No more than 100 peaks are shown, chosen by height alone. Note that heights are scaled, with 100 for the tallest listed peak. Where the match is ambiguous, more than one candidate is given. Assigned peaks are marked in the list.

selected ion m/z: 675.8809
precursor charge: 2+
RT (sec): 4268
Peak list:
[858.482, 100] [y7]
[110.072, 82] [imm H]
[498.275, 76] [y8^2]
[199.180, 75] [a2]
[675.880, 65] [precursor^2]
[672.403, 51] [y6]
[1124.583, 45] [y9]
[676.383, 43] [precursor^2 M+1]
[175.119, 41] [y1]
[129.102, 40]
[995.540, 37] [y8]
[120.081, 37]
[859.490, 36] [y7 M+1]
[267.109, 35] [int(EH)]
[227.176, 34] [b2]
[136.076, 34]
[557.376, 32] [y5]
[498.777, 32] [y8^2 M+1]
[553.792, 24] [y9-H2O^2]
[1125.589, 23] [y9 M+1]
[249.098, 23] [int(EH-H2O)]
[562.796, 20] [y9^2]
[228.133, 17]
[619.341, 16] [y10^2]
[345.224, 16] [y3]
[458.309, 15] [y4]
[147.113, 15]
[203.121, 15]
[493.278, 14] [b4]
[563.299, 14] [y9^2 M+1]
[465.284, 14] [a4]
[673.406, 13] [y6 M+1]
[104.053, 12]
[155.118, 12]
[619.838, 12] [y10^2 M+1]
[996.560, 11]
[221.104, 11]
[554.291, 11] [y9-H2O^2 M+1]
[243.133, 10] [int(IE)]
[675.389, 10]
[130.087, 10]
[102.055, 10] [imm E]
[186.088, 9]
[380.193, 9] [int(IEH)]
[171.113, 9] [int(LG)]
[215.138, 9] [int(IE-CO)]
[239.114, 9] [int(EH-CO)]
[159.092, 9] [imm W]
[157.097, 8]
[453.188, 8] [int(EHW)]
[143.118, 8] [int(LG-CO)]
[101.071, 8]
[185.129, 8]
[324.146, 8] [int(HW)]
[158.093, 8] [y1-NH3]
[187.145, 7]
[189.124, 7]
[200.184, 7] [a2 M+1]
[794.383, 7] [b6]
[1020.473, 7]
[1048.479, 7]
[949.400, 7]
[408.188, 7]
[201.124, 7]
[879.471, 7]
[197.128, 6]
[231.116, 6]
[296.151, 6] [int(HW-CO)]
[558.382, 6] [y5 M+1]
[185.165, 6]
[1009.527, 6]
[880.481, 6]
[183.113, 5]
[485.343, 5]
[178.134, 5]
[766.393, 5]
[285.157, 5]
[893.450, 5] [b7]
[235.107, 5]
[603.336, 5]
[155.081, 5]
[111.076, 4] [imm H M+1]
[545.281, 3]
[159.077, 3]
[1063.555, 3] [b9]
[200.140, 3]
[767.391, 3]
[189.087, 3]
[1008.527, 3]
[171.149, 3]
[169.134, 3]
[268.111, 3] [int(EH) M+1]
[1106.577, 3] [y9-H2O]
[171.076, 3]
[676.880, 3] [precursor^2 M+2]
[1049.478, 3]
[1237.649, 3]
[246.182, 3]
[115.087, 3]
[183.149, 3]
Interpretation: IIEHWDVLGLR
Reliability: almost certain, 99%
PTMs: none; Mass error: +1.2 ppm; Bond coverage: 10 of 10; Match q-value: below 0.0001; From protein: Hydroxylase (MXAN_0950, Q1DDR2); Protein positions: 184-194; Species: Myxococcus xanthus; Measured neutral mass: 1349.747 Da

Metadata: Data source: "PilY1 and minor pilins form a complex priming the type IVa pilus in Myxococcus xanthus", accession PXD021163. The sample material stems from Myxococcus xanthus DK 1622. Recorded for this sample: strain: DK1622 derivative. Enzyme: trypsin. The mass spectrometer used for acquisition was Q Exactive.